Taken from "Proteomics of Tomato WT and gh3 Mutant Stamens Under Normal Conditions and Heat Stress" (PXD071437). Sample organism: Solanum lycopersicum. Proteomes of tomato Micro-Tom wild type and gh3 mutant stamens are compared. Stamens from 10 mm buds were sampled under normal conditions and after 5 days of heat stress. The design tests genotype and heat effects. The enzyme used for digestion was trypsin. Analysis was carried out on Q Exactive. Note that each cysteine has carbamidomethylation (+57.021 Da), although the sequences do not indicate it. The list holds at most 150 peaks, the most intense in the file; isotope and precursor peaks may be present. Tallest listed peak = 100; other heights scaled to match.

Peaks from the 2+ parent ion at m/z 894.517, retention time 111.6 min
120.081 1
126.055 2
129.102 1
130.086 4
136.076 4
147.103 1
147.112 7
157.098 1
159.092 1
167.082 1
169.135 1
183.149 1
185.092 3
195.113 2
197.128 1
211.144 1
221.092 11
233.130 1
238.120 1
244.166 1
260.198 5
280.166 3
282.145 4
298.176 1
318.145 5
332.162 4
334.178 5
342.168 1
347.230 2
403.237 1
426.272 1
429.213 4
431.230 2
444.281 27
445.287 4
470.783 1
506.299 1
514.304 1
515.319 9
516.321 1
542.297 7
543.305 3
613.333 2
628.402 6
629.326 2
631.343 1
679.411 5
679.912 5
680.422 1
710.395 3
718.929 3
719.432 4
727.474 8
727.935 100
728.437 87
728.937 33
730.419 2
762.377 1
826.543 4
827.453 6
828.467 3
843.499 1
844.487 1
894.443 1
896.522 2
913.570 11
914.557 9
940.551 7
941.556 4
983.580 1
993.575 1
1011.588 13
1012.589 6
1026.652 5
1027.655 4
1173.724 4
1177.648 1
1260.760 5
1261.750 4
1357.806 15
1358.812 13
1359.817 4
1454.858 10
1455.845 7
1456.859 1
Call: YGLPPSFLSVVLAPSIK, firm
Modified residues: none | Molecular formula: C87H138N18O22 | Calculated monoisotopic mass: 1787.0233 Da | Bonds covered: 15 of 16 | From protein: V-type proton ATPase subunit C (LOC101251661, A0A3Q7FN07) | Species: Solanum lycopersicum | Stretches of unproven order: Y1-G2
Ions assigned: 120.081 -> imm F, 129.102 -> y1-H2O, 130.086 -> y1-NH3, 136.076 -> imm Y, 147.112 -> y1, 157.098 -> internal PS-CO, 167.082 -> internal PS-H2O, 183.149 -> internal LP-CO, 185.092 -> internal PS, 195.113 -> internal PP, 211.144 -> internal LP, 221.092 -> b2, 260.198 -> y2, 280.166 -> internal PSI-H2O, 282.145 -> internal PPS, 298.176 -> internal PSI, 332.162 -> internal PSF, 334.178 -> b3, 347.230 -> y3, 403.237 -> a4, 426.272 -> y4-H2O, 429.213 -> internal PPSF, 431.230 -> b4, 444.281 -> y4, 445.287 -> y4 M+1, 515.319 -> y5, 516.321 -> y5 M+1, 542.297 -> internal PPSFL, 543.305 -> internal PPSFL M+1, 628.402 -> y6, 629.326 -> internal PPSFLS, 631.343 -> internal PSFLSV, 679.411 -> y13(2+), 679.912 -> y13(2+) M+1, 718.929 -> y14-H2O(2+), 719.432 -> y14-NH3(2+), 727.474 -> y7, 727.935 -> y14(2+), 728.437 -> y14(2+) M+1, 728.937 -> y14(2+) M+2, 762.377 -> b7, 826.543 -> y8, 913.570 -> y9, 1026.652 -> y10, 1027.655 -> y10 M+1, 1173.724 -> y11, 1260.760 -> y12, 1357.806 -> y13, 1358.812 -> y13 M+1, 1359.817 -> y13 M+2, 1454.858 -> y14